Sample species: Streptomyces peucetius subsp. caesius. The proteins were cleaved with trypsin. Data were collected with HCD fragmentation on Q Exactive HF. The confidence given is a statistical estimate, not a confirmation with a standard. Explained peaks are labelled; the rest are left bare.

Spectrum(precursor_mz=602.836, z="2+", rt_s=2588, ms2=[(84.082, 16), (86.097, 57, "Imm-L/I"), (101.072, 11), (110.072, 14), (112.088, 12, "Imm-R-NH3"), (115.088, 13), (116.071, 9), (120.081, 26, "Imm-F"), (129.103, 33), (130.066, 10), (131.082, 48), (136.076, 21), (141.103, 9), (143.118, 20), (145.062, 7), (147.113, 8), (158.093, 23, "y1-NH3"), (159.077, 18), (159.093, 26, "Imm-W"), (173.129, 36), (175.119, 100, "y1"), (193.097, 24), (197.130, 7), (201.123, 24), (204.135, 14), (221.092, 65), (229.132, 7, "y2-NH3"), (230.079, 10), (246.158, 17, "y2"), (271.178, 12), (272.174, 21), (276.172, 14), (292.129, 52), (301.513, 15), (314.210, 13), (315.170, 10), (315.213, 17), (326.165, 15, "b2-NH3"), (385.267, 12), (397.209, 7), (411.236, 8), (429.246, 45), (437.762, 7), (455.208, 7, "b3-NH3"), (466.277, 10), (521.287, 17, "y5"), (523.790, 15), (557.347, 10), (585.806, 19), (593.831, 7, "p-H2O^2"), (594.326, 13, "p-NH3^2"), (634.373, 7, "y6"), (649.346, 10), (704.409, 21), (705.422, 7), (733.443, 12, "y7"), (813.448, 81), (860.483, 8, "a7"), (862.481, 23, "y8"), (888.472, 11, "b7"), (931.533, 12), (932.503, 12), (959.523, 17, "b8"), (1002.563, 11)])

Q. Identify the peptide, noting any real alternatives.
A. {"WREVLGFAAR": "99%"}

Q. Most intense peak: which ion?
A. The annotation at m/z 175.119 is y1, which stands for the last residue (R), charge 1+.

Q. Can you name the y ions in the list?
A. y1, y2, y5, y6, y7 and y8.

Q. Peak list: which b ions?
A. b7 and b8.